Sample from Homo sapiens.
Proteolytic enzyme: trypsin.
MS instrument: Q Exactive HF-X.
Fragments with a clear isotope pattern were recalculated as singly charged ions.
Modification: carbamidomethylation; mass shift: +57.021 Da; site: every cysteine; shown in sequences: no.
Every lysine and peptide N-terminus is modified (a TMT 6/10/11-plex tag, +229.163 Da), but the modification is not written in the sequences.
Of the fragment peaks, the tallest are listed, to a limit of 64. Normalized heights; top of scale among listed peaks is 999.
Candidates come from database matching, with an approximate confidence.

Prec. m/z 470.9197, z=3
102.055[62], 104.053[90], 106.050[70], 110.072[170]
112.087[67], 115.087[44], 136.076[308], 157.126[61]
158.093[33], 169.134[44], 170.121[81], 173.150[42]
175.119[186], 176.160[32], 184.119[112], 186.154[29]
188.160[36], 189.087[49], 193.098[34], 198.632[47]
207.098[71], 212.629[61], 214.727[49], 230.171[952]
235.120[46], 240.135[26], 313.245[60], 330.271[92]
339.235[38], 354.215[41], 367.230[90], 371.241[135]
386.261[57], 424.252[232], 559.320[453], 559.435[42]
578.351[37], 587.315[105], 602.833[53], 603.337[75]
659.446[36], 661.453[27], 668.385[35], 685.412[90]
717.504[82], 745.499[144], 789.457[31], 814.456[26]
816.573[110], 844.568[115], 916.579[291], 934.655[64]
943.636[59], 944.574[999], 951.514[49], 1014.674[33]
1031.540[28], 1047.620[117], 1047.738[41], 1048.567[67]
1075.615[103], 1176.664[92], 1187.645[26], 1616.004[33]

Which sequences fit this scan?
HGYKMETS (high, 99%)

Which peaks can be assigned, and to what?
y1 = 106.050, y2 = 207.098, b1 = 367.230, b1^2+ = 184.119, b2 = 424.252, b2^2+ = 212.629, b3 = 587.315, b4 = 944.574, b5 = 1075.615, b6^2+ = 602.833, y2-H2O = 189.087, a1 = 339.235, a3 = 559.320, a4 = 916.579, a5 = 1047.620, internal GYK = 578.351, imm(E) = 102.055, imm(M) = 104.053, imm(H) = 110.072, imm(Y) = 136.076, intact tag = 230.171, b6^2+ iso1 = 603.337

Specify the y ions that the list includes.
y1 and y2.

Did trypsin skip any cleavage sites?
Yes; the enzyme missed 1, after K4.